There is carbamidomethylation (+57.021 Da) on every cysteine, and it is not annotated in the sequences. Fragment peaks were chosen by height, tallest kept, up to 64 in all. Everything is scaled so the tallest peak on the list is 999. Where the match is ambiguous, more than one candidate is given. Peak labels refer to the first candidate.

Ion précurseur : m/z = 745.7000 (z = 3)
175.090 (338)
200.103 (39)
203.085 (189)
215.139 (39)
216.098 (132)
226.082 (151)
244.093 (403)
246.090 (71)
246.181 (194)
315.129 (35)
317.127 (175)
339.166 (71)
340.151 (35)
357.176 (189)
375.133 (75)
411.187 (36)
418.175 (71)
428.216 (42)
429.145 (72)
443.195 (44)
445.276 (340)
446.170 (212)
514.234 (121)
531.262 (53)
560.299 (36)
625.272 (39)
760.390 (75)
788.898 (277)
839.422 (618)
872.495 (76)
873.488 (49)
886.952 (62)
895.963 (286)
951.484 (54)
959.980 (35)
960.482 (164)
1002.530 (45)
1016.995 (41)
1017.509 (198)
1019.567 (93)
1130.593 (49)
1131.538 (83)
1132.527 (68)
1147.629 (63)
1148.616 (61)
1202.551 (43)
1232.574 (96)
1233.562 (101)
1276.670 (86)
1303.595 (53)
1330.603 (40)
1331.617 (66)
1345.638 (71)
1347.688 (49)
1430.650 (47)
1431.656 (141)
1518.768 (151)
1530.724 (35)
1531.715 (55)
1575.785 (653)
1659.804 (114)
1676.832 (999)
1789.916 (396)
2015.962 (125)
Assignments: 246.181 = y2 +VK, 445.276 = y4 +AQ, 560.299 = y5 +D, 872.495 = y8 +GRV, 1019.567 = y9 +F, 1147.629 = y10 +Q, 1276.670 = y11 +E, 1347.688 = y12 +A, 1518.768 = y14 +GN, 1575.785 = y15 +G, 1676.832 = y16 +T, 1789.916 = y17 +L, 959.980 = y18 2+ +E, 1016.995 = y19 2+ +N, 203.085 = b2 +AM, 317.127 = b3 +N, 446.170 = b4 +E, 1002.530 = y9-NH3, 1130.593 = y10-NH3, 1659.804 = y16-NH3, 886.952 = y17-NH3 2+, 2015.962 = y19-NH3, 429.145 = b4-NH3, 175.090 = a2, 418.175 = a4, 200.103 = internal AQ, 215.139 = internal LT, 216.098 = internal TGG, 226.082 = internal NE-H2O, 244.093 = internal NE, 246.090 = internal MN, 315.129 = internal NAE, 339.166 = internal NEL-H2O, 357.176 = internal NEL, 375.133 = internal MNE
Shortlist:
* AMNELTGGNAEQFGRVDAQVK	very high
PTMs: none | Precursor error: +1.4 ppm | Matched intensity: 66% | Backbone bonds with an ion: 14 of 20

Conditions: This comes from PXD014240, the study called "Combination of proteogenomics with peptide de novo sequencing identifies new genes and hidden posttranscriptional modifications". The sample is from Sordaria macrospora. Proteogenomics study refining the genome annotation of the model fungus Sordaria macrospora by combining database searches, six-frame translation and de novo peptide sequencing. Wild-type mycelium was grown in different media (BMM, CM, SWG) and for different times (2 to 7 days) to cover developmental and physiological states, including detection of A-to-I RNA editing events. Sample details: strain: R19027 (wild type); genotype: wild type; genome: PRJNA391581; material: mycelium; time: 7 days; medium: BMM liquid medium; method: trypsin digestion, pH 8. Peptides were produced with trypsin as the protease.